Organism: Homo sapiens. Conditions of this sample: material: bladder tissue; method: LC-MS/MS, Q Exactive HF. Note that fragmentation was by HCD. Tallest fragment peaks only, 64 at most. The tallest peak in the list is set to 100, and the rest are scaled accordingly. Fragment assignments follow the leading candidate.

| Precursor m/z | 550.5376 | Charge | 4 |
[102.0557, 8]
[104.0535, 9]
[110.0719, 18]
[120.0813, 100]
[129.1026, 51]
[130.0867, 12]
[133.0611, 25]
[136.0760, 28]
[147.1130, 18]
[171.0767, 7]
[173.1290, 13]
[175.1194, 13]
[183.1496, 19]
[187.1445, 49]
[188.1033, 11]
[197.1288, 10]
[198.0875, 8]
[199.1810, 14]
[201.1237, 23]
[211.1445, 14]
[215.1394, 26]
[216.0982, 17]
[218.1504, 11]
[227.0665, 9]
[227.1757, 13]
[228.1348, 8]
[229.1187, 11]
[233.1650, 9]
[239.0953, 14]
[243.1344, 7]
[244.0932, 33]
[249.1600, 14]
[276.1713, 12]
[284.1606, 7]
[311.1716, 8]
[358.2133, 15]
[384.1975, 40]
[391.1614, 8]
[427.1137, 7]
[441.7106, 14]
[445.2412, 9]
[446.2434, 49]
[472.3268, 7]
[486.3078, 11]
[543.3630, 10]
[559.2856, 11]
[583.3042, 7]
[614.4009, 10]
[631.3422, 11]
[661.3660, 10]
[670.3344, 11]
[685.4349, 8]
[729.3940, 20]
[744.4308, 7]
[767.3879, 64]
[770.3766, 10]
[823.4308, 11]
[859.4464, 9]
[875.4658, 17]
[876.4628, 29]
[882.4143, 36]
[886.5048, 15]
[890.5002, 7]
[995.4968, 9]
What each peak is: 104.0535: immonium M, 110.0719: immonium H, 120.0813: immonium F, 129.1026: y1-H2O, 130.0867: y1-NH3, 147.1130: y1, 183.1496: internal-PI-CO, 187.1445: internal-TI-CO, 197.1288: internal-TI-H2O, 201.1237: y2-NH3, 211.1445: internal-PI, 215.1394: internal-TI, 216.0982: a2, 218.1504: y2, 227.0665: b2-NH3, 228.1348: internal-LN, 229.1187: internal-ID, 244.0932: b2, 276.1713: internal-FK, 358.2133: internal-PIF, 384.1975: y7^2, 391.1614: b3, 441.7106: y8^2, 446.2434: y4, 486.3078: internal-FKPI, 583.3042: y5, 670.3344: y6, 729.3940: b6, 767.3879: y7, 876.4628: b7, 882.4143: y8, 995.4968: y9
Putative peptide: N(deam)QFKPIFLNTIDPSHPMAK, 55%; else NQ(deam)FKPIFLNTIDPSHPMAK, 40%
Protein match: Alanine--tRNA ligase, cytoplasmic (AARS1, P49588)
Position in protein: 47-65
Species: Homo sapiens
Precursor neutral mass: 2198.121 Da